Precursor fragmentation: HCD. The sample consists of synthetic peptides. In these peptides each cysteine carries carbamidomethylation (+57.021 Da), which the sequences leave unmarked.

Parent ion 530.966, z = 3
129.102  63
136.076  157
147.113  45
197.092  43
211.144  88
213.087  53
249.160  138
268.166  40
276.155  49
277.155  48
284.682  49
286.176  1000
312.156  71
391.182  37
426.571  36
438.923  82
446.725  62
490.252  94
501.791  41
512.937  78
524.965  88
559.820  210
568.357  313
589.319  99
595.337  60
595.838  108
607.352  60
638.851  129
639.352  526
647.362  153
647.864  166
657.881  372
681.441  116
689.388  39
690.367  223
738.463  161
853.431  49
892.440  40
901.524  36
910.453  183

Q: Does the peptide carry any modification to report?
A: No modifications to list.

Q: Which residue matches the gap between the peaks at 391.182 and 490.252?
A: The peaks are 99.070 apart, matching valine (V) with residue mass 99.068.

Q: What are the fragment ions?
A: 129.102 [y1-H2O], 136.076 [immonium Y], 147.113 [y1], 276.155 [y2], 284.682 [b5 2+], 391.182 [y3], 446.725 [y8-H2O 2+], 490.252 [y4], 501.791 [b9 2+], 524.965 [precursor-H2O 3+], 568.357 [b5], 589.319 [y5], 681.441 [b6], 690.367 [y6], 738.463 [b7], 853.431 [y7], 892.440 [y8-H2O], 901.524 [b8], 910.453 [y8]

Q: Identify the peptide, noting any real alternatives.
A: RLLQGLGYTVVDEK
Confidence in the match: almost certain, 99%
Other possibilities: none found

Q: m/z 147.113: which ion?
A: mz=147.113; ion=y1; description=the last residue (K), charge 1+